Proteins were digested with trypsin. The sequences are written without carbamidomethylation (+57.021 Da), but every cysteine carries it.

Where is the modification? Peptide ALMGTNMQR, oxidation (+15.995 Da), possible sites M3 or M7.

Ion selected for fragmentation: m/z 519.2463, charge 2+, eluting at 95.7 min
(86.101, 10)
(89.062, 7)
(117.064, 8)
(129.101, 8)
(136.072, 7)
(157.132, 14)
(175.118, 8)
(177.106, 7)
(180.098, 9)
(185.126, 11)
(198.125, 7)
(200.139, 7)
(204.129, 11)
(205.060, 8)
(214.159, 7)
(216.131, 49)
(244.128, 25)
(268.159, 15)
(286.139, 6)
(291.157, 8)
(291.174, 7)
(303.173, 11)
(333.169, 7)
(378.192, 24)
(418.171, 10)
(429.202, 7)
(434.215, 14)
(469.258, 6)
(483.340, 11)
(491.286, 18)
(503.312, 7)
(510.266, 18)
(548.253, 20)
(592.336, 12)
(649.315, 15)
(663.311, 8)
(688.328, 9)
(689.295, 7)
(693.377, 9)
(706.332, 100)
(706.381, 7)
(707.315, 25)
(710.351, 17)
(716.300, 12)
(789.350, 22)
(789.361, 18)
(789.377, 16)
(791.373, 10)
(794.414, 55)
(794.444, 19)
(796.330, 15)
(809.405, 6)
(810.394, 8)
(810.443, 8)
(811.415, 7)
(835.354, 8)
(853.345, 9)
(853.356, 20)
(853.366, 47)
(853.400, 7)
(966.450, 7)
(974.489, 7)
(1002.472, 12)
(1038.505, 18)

The site that agrees with y4 at 548.253, y5 at 649.315 and y6 at 706.332 is M3 and not M7. Site = M3; peptide = ALM[Oxidation]GTNMQR.

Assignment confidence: 0.99
Interpreted peaks: y1 175.12, y2 303.17, y3 434.22, y4 548.25, y5 649.32, y6 706.33, y7 853.37, y8 966.45, b2 185.13, y6-18 688.33, y6-17 689.30, y7-64 789.36, y7-18 835.35, y7-18(2+) 418.17, a2 157.13